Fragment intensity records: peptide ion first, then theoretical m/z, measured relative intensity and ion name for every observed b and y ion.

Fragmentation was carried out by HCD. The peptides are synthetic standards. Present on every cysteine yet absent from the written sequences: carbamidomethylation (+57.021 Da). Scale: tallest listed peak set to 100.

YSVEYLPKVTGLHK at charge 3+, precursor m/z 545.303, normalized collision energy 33
(147.113 m/z, 19) = y1
(251.103 m/z, 53) = b2
(284.172 m/z, 26) = y2
(327.700 m/z, 1) = y6(2+)
(350.171 m/z, 2) = b3
(391.748 m/z, 4) = y7(2+)
(397.256 m/z, 2) = y3
(440.274 m/z, 60) = y8(2+)
(454.277 m/z, 9) = y4
(479.214 m/z, 25) = b4
(496.816 m/z, 18) = y9(2+)
(555.325 m/z, 18) = y5
(578.348 m/z, 31) = y10(2+)
(642.277 m/z, 1) = b5
(642.869 m/z, 44) = y11(2+)
(654.393 m/z, 19) = y6
(692.403 m/z, 57) = y12(2+)
(735.919 m/z, 76) = y13(2+)
(782.488 m/z, 7) = y7
(879.541 m/z, 100) = y8
(992.625 m/z, 12) = y9
(1155.688 m/z, 8) = y10
(1284.731 m/z, 5) = y11

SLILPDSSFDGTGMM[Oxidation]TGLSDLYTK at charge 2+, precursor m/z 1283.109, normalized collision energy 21
(147.113 m/z, 2) = y1
(201.123 m/z, 5) = b2
(248.160 m/z, 7) = y2
(314.207 m/z, 44) = b3
(411.224 m/z, 7) = y3
(427.292 m/z, 25) = b4
(524.308 m/z, 3) = y4
(639.335 m/z, 5) = y5
(726.367 m/z, 12) = y6
(813.435 m/z, 4) = b8
(896.472 m/z, 6) = y8
(960.504 m/z, 4) = b9
(997.520 m/z, 5) = y9
(1069.966 m/z, 100) = y20(2+)
(1075.531 m/z, 10) = b10
(1126.509 m/z, 47) = y21(2+)
(1132.552 m/z, 2) = b11
(1144.555 m/z, 3) = y10
(1183.051 m/z, 10) = y22(2+)
(1233.600 m/z, 6) = b12
(1275.596 m/z, 3) = y11
(1332.617 m/z, 9) = y12
(1490.687 m/z, 10) = y14
(1568.697 m/z, 2) = b15
(1605.714 m/z, 8) = y15
(1669.745 m/z, 3) = b16
(1752.782 m/z, 5) = y16
(1839.814 m/z, 6) = y17
(1926.846 m/z, 5) = y18

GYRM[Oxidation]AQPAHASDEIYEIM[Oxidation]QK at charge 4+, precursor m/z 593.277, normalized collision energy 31
(147.113 m/z, 4) = y1
(268.149 m/z, 1) = y4(2+)
(275.171 m/z, 6) = y2
(298.136 m/z, 1) = b5(2+)
(362.166 m/z, 1) = b6(2+)
(377.193 m/z, 2) = b3
(414.202 m/z, 9) = y6(2+)
(422.207 m/z, 15) = y3
(446.211 m/z, 1) = b8(2+)
(514.740 m/z, 11) = b9(2+)
(515.237 m/z, 7) = b14(3+)
(535.291 m/z, 28) = y4
(550.259 m/z, 13) = b10(2+)
(593.775 m/z, 13) = b11(2+)
(595.266 m/z, 2) = b5
(651.288 m/z, 27) = b12(2+)
(664.333 m/z, 30) = y5
(715.810 m/z, 100) = b13(2+)
(723.324 m/z, 12) = b6
(740.343 m/z, 6) = y12(2+)
(772.352 m/z, 29) = b14(2+)
(824.388 m/z, 1) = y14(2+)
(827.397 m/z, 29) = y6
(853.883 m/z, 4) = b15(2+)
(891.414 m/z, 6) = b8
(918.404 m/z, 2) = b16(2+)
(1028.473 m/z, 2) = b9

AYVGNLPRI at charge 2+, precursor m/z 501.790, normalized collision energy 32
(132.102 m/z, 1) = y1
(235.108 m/z, 45) = b2
(288.203 m/z, 1) = y2
(306.695 m/z, 1) = y5(2+)
(334.176 m/z, 2) = b3
(384.740 m/z, 1) = y7(2+)
(385.256 m/z, 23) = y3
(391.198 m/z, 1) = b4
(436.243 m/z, 1) = b8(2+)
(466.272 m/z, 1) = y8(2+)
(498.340 m/z, 8) = y4
(505.241 m/z, 1) = b5
(612.383 m/z, 14) = y5
(618.325 m/z, 1) = b6
(669.404 m/z, 100) = y6
(768.473 m/z, 76) = y7
(871.478 m/z, 1) = b8
(931.536 m/z, 2) = y8

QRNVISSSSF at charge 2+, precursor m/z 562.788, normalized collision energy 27
(166.086 m/z, 67) = y1
(253.118 m/z, 85) = y2
(285.167 m/z, 4) = b2
(306.185 m/z, 8) = b5(2+)
(340.150 m/z, 15) = y3
(349.701 m/z, 11) = b6(2+)
(393.217 m/z, 6) = b7(2+)
(399.210 m/z, 2) = b3
(427.182 m/z, 6) = y4
(436.733 m/z, 3) = b8(2+)
(480.249 m/z, 3) = b9(2+)
(498.278 m/z, 25) = b4
(514.214 m/z, 15) = y5
(611.362 m/z, 100) = b5
(627.298 m/z, 4) = y6
(698.394 m/z, 41) = b6
(785.426 m/z, 44) = b7
(872.458 m/z, 64) = b8
(959.490 m/z, 42) = b9

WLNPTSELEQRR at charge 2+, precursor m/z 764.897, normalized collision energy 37
(175.119 m/z, 100) = y1
(300.171 m/z, 69) = b2
(414.214 m/z, 30) = b3
(459.279 m/z, 25) = y3
(558.294 m/z, 94) = y9(2+)
(615.315 m/z, 76) = y10(2+)
(671.857 m/z, 35) = y11(2+)
(701.405 m/z, 12) = y5
(830.448 m/z, 7) = y6
(917.480 m/z, 13) = y7
(941.473 m/z, 28) = b8
(1018.528 m/z, 8) = y8
(1115.580 m/z, 51) = y9
(1229.623 m/z, 14) = y10

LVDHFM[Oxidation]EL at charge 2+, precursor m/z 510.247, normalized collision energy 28
(132.102 m/z, 62) = y1
(213.160 m/z, 39) = b2
(261.145 m/z, 9) = y2
(306.661 m/z, 5) = b5(2+)
(328.187 m/z, 3) = b3
(380.178 m/z, 35) = b6(2+)
(408.180 m/z, 7) = y3
(444.700 m/z, 33) = b7(2+)
(465.246 m/z, 17) = b4
(555.248 m/z, 8) = y4
(612.314 m/z, 35) = b5
(692.307 m/z, 7) = y5
(759.349 m/z, 81) = b6
(807.334 m/z, 54) = y6
(888.392 m/z, 100) = b7
(906.403 m/z, 35) = y7

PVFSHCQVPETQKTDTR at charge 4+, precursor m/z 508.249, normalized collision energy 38
(175.119 m/z, 12) = y1
(197.128 m/z, 13) = b2
(276.167 m/z, 100) = y2
(284.648 m/z, 1) = b5(2+)
(310.672 m/z, 2) = y5(2+)
(344.197 m/z, 2) = b3
(359.184 m/z, 1) = y9(3+)
(364.663 m/z, 2) = b6(2+)
(391.194 m/z, 6) = y3
(425.225 m/z, 5) = y7(2+)
(428.692 m/z, 10) = b7(2+)
(431.229 m/z, 2) = b4
(478.226 m/z, 3) = b8(2+)
(489.746 m/z, 2) = y8(2+)
(492.241 m/z, 21) = y4
(538.273 m/z, 12) = y9(2+)
(568.288 m/z, 3) = b5
(587.807 m/z, 1) = y10(2+)
(619.293 m/z, 1) = b16(3+)
(620.336 m/z, 22) = y5
(728.318 m/z, 3) = b6
(731.851 m/z, 2) = y12(2+)
(748.395 m/z, 8) = y6
(800.381 m/z, 7) = y13(2+)
(849.442 m/z, 11) = y7
(856.377 m/z, 6) = b7
(928.436 m/z, 2) = b16(2+)
(955.445 m/z, 6) = b8
(978.485 m/z, 5) = y8
(1075.538 m/z, 18) = y9
(1174.606 m/z, 1) = y10

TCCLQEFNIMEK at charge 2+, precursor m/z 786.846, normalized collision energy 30
(147.113 m/z, 18) = y1
(262.086 m/z, 100) = b2
(276.155 m/z, 25) = y2
(407.196 m/z, 62) = y3
(422.116 m/z, 63) = b3
(520.280 m/z, 20) = y4
(535.200 m/z, 13) = b4
(634.323 m/z, 34) = y5
(656.307 m/z, 9) = y10(2+)
(663.259 m/z, 5) = b5
(736.323 m/z, 14) = y11(2+)
(781.391 m/z, 51) = y6
(910.434 m/z, 78) = y7
(1038.492 m/z, 95) = y8
(1053.413 m/z, 8) = b8
(1151.577 m/z, 63) = y9
(1166.497 m/z, 9) = b9
(1311.607 m/z, 98) = y10

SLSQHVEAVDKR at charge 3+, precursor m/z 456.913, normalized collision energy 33
(152.111 m/z, 1) = y2(2+)
(175.119 m/z, 27) = y1
(201.123 m/z, 28) = b2
(209.624 m/z, 1) = y3(2+)
(259.158 m/z, 4) = y4(2+)
(288.155 m/z, 1) = b3
(294.677 m/z, 4) = y5(2+)
(303.214 m/z, 69) = y2
(359.198 m/z, 1) = y6(2+)
(408.732 m/z, 3) = y7(2+)
(418.241 m/z, 18) = y3
(477.262 m/z, 77) = y8(2+)
(517.309 m/z, 11) = y4
(541.291 m/z, 4) = y9(2+)
(553.273 m/z, 4) = b5
(584.807 m/z, 100) = y10(2+)
(588.346 m/z, 29) = y5
(641.349 m/z, 8) = y11(2+)
(717.389 m/z, 64) = y6
(781.384 m/z, 2) = b7
(816.457 m/z, 48) = y7
(852.421 m/z, 2) = b8
(953.516 m/z, 21) = y8